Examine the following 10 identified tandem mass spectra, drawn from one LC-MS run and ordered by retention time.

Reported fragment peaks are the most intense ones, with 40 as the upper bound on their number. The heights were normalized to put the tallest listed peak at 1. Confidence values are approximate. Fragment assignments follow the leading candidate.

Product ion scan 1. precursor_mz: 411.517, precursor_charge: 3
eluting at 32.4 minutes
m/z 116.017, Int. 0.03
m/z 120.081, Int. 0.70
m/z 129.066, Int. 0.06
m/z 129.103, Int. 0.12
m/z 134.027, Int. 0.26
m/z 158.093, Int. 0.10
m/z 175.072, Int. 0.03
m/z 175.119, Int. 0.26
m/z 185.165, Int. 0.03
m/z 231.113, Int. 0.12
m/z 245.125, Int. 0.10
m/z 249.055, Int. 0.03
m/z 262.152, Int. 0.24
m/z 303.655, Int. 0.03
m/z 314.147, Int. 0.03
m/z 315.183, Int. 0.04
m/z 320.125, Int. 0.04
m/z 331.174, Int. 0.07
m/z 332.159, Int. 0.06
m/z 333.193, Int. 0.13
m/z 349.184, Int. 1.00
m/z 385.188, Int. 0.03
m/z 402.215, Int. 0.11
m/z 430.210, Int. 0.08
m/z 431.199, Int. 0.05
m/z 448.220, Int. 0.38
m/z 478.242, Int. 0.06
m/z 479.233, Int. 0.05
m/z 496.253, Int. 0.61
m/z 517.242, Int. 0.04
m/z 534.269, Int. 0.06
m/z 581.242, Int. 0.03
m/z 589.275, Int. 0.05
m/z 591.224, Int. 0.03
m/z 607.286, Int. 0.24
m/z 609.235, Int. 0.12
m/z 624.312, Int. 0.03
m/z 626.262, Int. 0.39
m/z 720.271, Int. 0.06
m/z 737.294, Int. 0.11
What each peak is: 175.119 (y1) | 262.152 (y2) | 349.184 (y3) | 496.253 (y4) | 624.312 (y5) | 333.193 (b3) | 448.220 (b4) | 609.235 (b5) | 737.294 (b6) | 158.093 (y1-NH3) | 245.125 (y2-NH3) | 331.174 (y3-H2O) | 332.159 (y3-NH3) | 478.242 (y4-H2O) | 607.286 (y5-NH3) | 303.655 (y5-H2O(2+)) | 315.183 (b3-H2O) | 430.210 (b4-H2O) | 591.224 (b5-H2O) | 720.271 (b6-NH3) | 581.242 (a5) | 175.072 (int SS) | 320.125 (int GFD) | 120.081 (imm F)
Peptide call: KGFDC[+58.0055]QFSSR [90%]

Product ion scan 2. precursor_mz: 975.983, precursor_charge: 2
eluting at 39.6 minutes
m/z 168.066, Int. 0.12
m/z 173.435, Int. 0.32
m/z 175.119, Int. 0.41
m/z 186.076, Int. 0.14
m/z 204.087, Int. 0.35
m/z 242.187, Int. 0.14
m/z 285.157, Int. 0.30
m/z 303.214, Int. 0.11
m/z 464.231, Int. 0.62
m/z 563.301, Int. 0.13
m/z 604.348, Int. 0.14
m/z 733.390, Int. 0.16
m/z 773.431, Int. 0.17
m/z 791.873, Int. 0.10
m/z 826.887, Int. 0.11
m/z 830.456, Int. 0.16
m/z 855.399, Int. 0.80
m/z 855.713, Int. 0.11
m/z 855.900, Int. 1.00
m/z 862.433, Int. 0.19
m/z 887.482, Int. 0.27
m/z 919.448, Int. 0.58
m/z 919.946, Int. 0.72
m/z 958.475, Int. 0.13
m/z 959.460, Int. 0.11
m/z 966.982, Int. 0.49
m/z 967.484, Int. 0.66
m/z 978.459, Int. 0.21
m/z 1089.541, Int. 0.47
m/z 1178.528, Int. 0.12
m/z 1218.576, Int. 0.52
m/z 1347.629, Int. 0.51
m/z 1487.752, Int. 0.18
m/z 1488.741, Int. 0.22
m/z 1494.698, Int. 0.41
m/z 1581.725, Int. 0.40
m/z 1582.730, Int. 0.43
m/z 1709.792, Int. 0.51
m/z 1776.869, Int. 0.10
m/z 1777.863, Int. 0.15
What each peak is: 175.119 (y1) | 303.214 (y2) | 464.231 (y3) | 563.301 (y4) | 773.431 (y6) | 830.456 (y7) | 887.482 (y8) | 1089.541 (y10) | 1218.576 (y11) | 1347.629 (y12) | 1494.698 (y13) | 1581.725 (y14) | 826.887 (y15(2+)) | 1709.792 (y16) | 855.399 (y16(2+)) | 919.448 (y17(2+)) | 242.187 (b2) | 604.348 (b6) | 733.390 (b7) | 862.433 (b8) | 1178.528 (b12) | 1487.752 (b15) | 1776.869 (b17) | 959.460 (b9-H2O) | 966.982 (precursor-H2O(2+)) | 967.484 (precursor-NH3(2+)) | 855.900 (y16(2+) iso1) | 919.946 (y17(2+) iso1) | 1488.741 (b15 iso1) | 1582.730 (y14 iso1) | 1777.863 (b17 iso1)
Peptide call: IKGASFEEDSGGPLVC[+58.0055]KR [90%]

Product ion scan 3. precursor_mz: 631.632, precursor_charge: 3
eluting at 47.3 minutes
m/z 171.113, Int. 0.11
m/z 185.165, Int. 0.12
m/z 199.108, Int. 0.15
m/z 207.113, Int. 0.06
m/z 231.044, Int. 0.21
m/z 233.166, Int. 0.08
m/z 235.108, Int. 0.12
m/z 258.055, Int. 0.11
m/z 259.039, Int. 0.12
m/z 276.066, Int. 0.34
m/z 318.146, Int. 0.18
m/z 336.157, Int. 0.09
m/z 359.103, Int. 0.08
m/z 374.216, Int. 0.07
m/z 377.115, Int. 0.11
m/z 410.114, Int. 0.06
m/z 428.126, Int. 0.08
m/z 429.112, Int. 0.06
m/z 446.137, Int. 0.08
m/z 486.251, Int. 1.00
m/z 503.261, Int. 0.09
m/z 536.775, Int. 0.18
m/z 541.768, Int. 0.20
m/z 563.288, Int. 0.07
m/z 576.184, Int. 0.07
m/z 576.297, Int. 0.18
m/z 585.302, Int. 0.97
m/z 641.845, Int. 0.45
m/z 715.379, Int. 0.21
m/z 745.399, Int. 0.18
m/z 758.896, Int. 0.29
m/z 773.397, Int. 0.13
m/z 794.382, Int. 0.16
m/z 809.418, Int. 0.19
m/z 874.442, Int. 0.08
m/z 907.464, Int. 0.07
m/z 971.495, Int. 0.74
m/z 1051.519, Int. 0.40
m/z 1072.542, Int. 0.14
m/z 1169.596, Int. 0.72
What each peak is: 374.216 (y3) | 503.261 (y4) | 745.399 (y6) | 874.442 (y7) | 971.495 (y8) | 486.251 (y8(2+)) | 1072.542 (y9) | 536.775 (y9(2+)) | 1169.596 (y10) | 585.302 (y10(2+)) | 641.845 (y11(2+)) | 715.379 (y12(2+)) | 758.896 (y13(2+)) | 809.418 (y14(2+)) | 276.066 (b2) | 377.115 (b3) | 576.297 (y10-H2O(2+)) | 258.055 (b2-H2O) | 259.039 (b2-NH3) | 359.103 (b3-H2O) | 446.137 (b4-H2O) | 171.113 (int PT-CO) | 199.108 (int PT) | 207.113 (int SF-CO) | 235.108 (int SF) | 318.146 (int TSF-H2O) | 336.157 (int TSF)
Peptide call: C[+58.0055]NTSFLPTPENKEQAR [90%]

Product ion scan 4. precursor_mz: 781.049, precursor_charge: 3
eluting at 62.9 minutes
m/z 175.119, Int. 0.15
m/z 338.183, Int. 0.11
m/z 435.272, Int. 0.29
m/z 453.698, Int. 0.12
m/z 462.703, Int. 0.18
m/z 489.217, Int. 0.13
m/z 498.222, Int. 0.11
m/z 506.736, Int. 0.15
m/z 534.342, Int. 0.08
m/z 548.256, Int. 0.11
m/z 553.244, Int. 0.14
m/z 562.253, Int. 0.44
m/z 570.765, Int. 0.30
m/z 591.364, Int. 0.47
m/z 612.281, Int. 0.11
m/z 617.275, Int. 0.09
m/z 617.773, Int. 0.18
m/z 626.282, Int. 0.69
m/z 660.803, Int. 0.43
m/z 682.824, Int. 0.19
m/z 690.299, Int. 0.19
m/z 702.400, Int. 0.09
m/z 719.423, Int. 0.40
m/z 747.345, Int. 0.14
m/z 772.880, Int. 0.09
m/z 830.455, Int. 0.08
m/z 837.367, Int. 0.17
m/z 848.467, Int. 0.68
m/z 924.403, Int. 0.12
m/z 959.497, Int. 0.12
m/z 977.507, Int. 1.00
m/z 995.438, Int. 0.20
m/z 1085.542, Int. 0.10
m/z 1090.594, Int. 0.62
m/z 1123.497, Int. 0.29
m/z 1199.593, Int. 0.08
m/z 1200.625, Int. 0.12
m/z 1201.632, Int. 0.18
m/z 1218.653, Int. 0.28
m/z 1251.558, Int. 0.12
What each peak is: 175.119 (y1) | 435.272 (y3) | 534.342 (y4) | 591.364 (y5) | 719.423 (y6) | 848.467 (y7) | 977.507 (y8) | 1090.594 (y9) | 1218.653 (y10) | 553.244 (b6) | 690.299 (b7) | 837.367 (b8) | 924.403 (b9) | 462.703 (b9(2+)) | 995.438 (b10) | 498.222 (b10(2+)) | 1123.497 (b11) | 562.253 (b11(2+)) | 1251.558 (b12) | 626.282 (b12(2+)) | 682.824 (b13(2+)) | 747.345 (b14(2+)) | 702.400 (y6-NH3) | 830.455 (y7-H2O) | 1201.632 (y10-NH3) | 453.698 (b9-H2O(2+)) | 489.217 (b10-H2O(2+)) | 617.275 (b12-H2O(2+)) | 617.773 (b12-NH3(2+))
Peptide call: ATGHGEHFSAQQLEEQGVFLR [99%]

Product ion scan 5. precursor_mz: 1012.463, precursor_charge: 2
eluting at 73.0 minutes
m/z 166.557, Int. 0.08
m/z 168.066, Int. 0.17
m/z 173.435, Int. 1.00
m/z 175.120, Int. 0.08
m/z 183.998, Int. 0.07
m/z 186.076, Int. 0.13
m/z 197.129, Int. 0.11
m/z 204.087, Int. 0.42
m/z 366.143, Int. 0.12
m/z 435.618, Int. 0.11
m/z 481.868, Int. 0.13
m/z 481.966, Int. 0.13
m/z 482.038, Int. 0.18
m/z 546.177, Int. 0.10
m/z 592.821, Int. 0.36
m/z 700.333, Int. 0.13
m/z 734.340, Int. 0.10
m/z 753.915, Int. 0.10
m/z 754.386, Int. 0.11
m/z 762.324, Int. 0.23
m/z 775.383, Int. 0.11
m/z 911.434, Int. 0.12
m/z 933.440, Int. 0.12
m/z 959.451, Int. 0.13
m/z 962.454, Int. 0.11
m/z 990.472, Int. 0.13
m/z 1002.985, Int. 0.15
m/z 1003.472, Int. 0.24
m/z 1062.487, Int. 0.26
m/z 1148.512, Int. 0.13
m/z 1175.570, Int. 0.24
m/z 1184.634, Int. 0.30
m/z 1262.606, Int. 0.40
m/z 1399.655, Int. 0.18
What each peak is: 175.120 (y1) | 933.440 (y7) | 1062.487 (y8) | 1175.570 (y9) | 1262.606 (y10) | 1399.655 (y11) | 700.333 (y11(2+)) | 762.324 (b6) | 962.454 (b8) | 911.434 (y14-NH3(2+)) | 1003.472 (precursor-H2O(2+))
Peptide call: GQYEFHSLEIQNC[+58.0055]ELR [90%]

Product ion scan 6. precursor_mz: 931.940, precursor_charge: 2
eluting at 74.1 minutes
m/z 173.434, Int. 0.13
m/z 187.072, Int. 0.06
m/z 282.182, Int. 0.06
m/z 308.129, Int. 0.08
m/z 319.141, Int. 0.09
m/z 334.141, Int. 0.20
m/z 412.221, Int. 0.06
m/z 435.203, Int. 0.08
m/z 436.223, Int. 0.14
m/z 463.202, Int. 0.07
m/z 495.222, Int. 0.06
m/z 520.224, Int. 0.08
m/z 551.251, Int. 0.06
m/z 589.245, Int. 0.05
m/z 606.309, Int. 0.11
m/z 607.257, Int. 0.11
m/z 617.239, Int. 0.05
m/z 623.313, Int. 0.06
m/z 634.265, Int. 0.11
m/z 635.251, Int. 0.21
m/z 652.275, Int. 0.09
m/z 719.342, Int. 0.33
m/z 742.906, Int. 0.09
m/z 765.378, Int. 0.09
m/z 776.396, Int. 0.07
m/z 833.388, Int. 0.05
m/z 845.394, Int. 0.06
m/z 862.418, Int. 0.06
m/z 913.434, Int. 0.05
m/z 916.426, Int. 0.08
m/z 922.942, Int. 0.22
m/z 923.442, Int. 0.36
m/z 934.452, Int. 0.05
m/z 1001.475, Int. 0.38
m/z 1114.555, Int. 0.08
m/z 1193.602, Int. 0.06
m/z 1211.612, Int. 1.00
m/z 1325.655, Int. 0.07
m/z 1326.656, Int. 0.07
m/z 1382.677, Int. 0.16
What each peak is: 308.129 (y2) | 436.223 (y3) | 551.251 (y4) | 719.342 (y6) | 833.388 (y7) | 1001.475 (y9) | 1114.555 (y10) | 1211.612 (y11) | 606.309 (y11(2+)) | 1325.655 (y12) | 1382.677 (y13) | 765.378 (y14(2+)) | 187.072 (b2) | 334.141 (b3) | 652.275 (b6) | 862.418 (b8) | 1193.602 (y11-H2O) | 463.202 (b4-H2O) | 520.224 (b5-H2O) | 634.265 (b6-H2O) | 635.251 (b6-NH3) | 916.426 (b9-NH3) | 922.942 (precursor-H2O(2+)) | 282.182 (int PLA) | 319.141 (int FGN) | 412.221 (int PADK) | 495.222 (int PNPAD) | 623.313 (int PNPADK) | 923.442 (precursor-H2O(2+) iso1) | 1326.656 (y12 iso1)
Peptide call: EGFFGNPLAPNPADKC[+58.0055]K [90%]

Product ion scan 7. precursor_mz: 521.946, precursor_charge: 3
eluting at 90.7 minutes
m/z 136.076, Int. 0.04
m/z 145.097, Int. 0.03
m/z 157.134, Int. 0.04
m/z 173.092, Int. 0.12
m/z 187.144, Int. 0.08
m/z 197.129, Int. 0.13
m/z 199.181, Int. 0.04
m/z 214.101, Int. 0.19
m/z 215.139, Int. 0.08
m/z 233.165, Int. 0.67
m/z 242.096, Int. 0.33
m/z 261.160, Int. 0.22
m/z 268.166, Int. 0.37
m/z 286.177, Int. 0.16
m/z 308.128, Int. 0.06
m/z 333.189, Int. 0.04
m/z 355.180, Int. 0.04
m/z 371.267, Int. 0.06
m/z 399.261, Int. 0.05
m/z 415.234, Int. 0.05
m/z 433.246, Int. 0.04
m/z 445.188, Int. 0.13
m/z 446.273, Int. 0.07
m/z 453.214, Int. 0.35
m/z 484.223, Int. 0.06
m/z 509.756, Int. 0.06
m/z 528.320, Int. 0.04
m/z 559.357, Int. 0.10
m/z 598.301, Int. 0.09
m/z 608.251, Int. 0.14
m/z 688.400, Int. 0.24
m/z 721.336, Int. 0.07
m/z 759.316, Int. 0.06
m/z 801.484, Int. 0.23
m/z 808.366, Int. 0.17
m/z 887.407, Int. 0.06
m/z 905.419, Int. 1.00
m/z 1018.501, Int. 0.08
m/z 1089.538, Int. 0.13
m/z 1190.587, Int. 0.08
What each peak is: 308.128 (y2) | 445.188 (y3) | 608.251 (y4) | 721.336 (y5) | 808.366 (y6) | 905.419 (y7) | 453.214 (y7(2+)) | 1018.501 (y8) | 509.756 (y8(2+)) | 1089.538 (y9) | 1190.587 (y10) | 261.160 (b2) | 887.407 (y7-H2O) | 528.320 (b5-H2O) | 233.165 (a2) | 145.097 (int TA-CO) | 173.092 (int TA) | 187.144 (int IT-CO) | 197.129 (int IT-H2O) | 215.139 (int IT) | 268.166 (int ITA-H2O) | 286.177 (int ITA) | 399.261 (int IITA) | 598.301 (int PSIYH) | 759.316 (int PSIYHC[+58.0055]) | 136.076 (imm Y)
Peptide call: FIITALPSIYHC[+58.0055]K [90%]

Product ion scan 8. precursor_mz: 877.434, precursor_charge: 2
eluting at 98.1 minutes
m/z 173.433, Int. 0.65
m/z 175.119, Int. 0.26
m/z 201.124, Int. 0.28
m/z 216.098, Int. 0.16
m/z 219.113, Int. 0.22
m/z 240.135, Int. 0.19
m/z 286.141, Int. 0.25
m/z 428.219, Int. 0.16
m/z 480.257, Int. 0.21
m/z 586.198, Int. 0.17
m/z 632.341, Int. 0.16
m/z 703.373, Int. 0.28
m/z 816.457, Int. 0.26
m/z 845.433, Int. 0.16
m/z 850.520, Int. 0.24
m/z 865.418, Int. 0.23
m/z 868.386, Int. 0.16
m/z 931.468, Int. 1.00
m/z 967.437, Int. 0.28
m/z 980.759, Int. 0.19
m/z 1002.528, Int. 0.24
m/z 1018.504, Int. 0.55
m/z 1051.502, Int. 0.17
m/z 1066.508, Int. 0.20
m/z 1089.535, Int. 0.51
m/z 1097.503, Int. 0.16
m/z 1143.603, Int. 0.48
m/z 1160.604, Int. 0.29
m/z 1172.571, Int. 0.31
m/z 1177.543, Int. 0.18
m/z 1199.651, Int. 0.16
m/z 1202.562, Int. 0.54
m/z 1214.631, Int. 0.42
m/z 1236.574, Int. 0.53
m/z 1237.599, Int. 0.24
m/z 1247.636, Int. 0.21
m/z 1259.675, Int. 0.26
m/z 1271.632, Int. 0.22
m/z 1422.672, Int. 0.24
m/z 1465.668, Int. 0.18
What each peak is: 175.119 (y1) | 931.468 (y8) | 1018.504 (y9) | 1089.535 (y10) | 1236.574 (y11) | 1422.672 (y13) | 219.113 (b2) | 1172.571 (y11-CH4SO) | 1271.632 (y12-CH4SO) | 845.433 (precursor-CH4SO(2+))
Peptide call: AFLSVM[+15.9949]ASPQSLC[+58.0055]GLR [90%]

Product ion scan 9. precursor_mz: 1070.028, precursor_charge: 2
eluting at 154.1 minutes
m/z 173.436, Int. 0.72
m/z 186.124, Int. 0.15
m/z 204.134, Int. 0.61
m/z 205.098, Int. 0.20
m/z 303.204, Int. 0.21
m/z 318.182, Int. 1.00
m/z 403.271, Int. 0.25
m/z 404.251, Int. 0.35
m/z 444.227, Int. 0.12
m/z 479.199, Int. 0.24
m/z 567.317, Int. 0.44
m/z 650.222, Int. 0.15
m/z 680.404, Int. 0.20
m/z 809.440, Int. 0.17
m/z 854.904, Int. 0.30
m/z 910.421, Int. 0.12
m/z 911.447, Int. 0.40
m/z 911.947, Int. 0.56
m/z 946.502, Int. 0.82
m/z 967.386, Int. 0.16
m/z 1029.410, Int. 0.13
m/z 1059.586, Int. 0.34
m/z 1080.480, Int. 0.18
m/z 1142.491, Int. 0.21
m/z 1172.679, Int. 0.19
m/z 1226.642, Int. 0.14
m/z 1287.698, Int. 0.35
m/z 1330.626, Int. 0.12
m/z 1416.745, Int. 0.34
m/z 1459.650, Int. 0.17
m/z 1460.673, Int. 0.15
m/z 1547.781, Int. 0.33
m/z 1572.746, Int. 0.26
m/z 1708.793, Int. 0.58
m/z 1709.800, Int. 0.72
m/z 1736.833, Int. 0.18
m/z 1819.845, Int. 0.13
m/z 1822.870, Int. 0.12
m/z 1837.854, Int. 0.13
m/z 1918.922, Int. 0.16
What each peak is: 204.134 (y2) | 303.204 (y3) | 404.251 (y4) | 567.317 (y5) | 680.404 (y6) | 809.440 (y7) | 946.502 (y8) | 1059.586 (y9) | 1172.679 (y10) | 1287.698 (y11) | 1416.745 (y12) | 1547.781 (y13) | 1708.793 (y14) | 854.904 (y14(2+)) | 911.447 (y15(2+)) | 205.098 (b2) | 318.182 (b3) | 967.386 (b8) | 1080.480 (b9) | 1330.626 (b11) | 1459.650 (b12) | 1572.746 (b13) | 186.124 (y2-H2O) | 911.947 (y15(2+) iso1) | 1460.673 (b12 iso1) | 1709.800 (y14 iso1)
Peptide call: FGIIC[+58.0055]MEDLIHEIYTVGK [90%]

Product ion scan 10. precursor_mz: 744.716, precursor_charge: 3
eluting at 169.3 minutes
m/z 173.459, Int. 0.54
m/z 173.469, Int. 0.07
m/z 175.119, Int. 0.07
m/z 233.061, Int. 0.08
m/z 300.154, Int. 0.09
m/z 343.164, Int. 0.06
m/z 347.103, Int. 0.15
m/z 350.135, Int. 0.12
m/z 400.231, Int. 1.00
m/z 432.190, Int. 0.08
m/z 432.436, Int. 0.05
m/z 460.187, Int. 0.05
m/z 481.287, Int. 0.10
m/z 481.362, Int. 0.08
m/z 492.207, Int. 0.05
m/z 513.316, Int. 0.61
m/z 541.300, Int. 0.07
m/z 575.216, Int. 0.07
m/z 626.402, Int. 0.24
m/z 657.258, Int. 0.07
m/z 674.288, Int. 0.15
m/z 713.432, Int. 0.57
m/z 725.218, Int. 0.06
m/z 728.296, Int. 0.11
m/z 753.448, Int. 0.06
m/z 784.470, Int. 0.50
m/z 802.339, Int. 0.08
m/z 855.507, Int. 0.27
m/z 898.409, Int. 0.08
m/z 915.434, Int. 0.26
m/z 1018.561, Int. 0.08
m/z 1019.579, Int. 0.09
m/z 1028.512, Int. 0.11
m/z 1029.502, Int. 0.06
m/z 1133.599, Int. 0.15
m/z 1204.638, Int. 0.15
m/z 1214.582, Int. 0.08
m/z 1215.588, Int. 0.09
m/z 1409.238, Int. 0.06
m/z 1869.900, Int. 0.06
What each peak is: 175.119 (y1) | 400.231 (y4) | 513.316 (y5) | 626.402 (y6) | 713.432 (y7) | 784.470 (y8) | 855.507 (y9) | 1133.599 (y11) | 1204.638 (y12) | 233.061 (b2) | 347.103 (b3) | 460.187 (b4) | 575.216 (b5) | 674.288 (b6) | 802.339 (b8) | 915.434 (b9) | 1028.512 (b10) | 1214.582 (b12) | 657.258 (b6-NH3) | 728.296 (b7-NH3) | 898.409 (b9-NH3) | 432.190 (a4) | 300.154 (int IAD) | 343.164 (int NLD) | 350.135 (int ADY) | 1029.502 (b10 iso1) | 1215.588 (b12 iso1)
Peptide call: AC[+58.0055]NLDVAGIIADYAASLLPAGR [90%]

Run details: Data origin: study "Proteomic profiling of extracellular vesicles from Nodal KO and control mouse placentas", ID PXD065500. The biological source of the sample is Mus musculus. Sample details: material: placental extracellular vesicles; time: embryonic day 10.5; extract: size exclusion chromatography EVs, gel band. Protein cleavage by trypsin. Analysis was carried out on Orbitrap Fusion.